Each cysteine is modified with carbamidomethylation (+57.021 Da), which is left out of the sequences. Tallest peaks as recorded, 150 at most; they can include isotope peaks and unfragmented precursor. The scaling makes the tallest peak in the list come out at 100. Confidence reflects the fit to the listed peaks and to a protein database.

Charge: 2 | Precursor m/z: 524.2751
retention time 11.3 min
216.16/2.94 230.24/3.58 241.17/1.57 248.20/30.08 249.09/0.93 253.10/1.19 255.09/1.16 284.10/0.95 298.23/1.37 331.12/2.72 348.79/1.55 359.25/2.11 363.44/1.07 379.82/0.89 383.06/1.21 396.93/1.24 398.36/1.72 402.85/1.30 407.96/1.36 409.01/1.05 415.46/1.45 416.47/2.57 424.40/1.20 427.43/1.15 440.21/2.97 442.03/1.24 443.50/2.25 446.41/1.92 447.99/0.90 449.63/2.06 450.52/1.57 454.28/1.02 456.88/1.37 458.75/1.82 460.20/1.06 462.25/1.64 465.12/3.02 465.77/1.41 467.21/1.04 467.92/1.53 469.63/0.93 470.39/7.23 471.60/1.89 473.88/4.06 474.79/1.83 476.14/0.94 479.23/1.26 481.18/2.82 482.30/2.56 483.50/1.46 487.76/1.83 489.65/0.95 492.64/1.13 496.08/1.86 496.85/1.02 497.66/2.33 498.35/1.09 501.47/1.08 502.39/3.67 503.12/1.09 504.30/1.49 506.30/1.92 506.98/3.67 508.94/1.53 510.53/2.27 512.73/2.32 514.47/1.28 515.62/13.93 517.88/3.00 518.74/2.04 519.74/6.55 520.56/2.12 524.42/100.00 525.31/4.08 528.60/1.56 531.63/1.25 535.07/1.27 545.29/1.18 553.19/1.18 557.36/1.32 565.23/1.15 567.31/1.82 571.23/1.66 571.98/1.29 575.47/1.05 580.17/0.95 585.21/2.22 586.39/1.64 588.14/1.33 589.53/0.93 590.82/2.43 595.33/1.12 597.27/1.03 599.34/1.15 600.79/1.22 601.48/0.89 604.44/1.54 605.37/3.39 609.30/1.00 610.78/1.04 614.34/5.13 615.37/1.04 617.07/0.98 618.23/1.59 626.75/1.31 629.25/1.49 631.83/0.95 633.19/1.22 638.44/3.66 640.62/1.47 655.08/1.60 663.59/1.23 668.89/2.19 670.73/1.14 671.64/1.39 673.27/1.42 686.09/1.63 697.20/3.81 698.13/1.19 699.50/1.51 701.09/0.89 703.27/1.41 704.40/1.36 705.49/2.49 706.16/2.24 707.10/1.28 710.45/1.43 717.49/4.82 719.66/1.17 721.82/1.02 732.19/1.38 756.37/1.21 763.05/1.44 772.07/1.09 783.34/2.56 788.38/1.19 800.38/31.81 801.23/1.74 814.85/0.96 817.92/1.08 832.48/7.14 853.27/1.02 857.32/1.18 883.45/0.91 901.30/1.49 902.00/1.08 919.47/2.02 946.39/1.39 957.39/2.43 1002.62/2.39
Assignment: TNDVRVDTK
Confidence: 99%
Not ruled out: none found
PTMs: none | Formula: C42H74N14O17 | Precursor error: +0.0 ppm | Matched intensity: 25% | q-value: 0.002 | From protein: Large ribosomal subunit protein eL31 (rpl-31, Q9U332) | Taxon: Caenorhabditis elegans
Identified fragments:
- b2, 216.16
- y2-H2O, 230.24
- y2, 248.20
- b3, 331.12
- y4, 462.25
- y8++, 473.88
- p-H2O++, 515.62
- y6, 717.49
- b7-NH3, 783.34
- b7, 800.38
- b7 iso1, 801.23
- y7, 832.48
- b8-H2O, 883.45

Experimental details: Species sampled: Caenorhabditis elegans. The digest was prepared with trypsin. MS/MS on Orbitrap Fusion Lumos, fragmentation by HCD. MS2 resolution: low (0.5 m/z tolerance).